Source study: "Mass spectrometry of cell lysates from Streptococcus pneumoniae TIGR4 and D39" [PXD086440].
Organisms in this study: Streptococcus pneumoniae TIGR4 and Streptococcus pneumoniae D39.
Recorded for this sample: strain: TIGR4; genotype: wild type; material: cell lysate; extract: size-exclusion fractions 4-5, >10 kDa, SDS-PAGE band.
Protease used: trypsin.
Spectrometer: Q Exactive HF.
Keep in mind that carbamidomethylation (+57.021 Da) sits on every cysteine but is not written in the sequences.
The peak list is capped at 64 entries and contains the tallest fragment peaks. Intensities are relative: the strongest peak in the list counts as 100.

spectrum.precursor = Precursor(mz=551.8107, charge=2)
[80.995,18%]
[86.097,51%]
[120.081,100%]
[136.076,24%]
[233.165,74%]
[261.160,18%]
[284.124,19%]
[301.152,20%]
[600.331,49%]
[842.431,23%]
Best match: FLLEPDAVAK (prob. 0.60)
Annotated peaks:
86.097 immonium L/I
120.081 immonium F
233.165 a2
261.160 b2
284.124 int PDA
600.331 b5